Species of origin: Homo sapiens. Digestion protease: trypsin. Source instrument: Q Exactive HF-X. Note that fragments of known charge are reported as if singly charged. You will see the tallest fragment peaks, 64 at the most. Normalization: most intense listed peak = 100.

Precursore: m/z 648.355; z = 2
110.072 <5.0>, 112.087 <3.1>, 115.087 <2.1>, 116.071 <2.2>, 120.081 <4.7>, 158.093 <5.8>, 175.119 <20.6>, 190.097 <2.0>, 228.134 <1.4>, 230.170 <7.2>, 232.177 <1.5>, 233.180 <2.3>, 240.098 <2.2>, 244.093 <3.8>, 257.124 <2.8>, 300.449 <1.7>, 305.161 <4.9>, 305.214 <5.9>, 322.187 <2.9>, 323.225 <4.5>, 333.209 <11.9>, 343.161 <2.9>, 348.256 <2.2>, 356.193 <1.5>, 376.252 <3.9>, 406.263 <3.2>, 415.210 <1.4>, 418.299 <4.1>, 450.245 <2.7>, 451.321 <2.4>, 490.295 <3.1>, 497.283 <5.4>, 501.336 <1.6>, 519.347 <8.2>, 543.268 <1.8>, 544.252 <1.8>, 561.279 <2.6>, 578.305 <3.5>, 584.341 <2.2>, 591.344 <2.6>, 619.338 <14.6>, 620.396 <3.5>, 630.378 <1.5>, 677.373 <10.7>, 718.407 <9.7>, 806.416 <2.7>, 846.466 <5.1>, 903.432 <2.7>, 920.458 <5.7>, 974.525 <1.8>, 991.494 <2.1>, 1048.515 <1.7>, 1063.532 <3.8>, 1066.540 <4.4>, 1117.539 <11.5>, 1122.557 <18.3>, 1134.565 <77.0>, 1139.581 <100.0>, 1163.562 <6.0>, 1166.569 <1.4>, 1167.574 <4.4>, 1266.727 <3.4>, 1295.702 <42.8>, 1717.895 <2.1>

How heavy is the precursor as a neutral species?
Result 1294.695 Da; calc: (m/z − 1.00728) × 2.

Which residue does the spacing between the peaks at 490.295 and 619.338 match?
It works out to 129.043, which fits glutamate (E) (residue mass 129.043).

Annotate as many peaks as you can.
y(1) at 175.119 | y(2) at 322.187 | y(3) at 450.245 | y(4) at 578.305 | y(5) at 677.373 | y(6) at 806.416 | y(7) at 920.458 | b(1) at 376.252 | b(2) at 490.295 | b(3) at 619.338 | b(4) at 718.407 | b(5) at 846.466 | b(6) at 974.525 | y(1)-NH3 at 158.093 | y(2)-NH3 at 305.161 | y(4)-NH3 at 561.279 | y(7)-NH3 at 903.432 | a(1) at 348.256 | a(3) at 591.344 | prec at 1295.702 | int NEV at 343.161 | int VQQ at 356.193 | R-NH3 immonium at 112.087 | F immonium at 120.081 | cleaved tag at 305.214

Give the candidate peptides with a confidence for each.
1. (+304.21)-ANEVQQFR | very high

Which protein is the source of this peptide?
Dedicator of cytokinesis protein 5 (DOCK5, Q9H7D0), residues 1456 to 1463.

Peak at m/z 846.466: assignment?
The ion at m/z 846.466 is b(5), corresponding to the first 5 residues (ANEVQ), charge 1+.

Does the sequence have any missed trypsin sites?
No, none.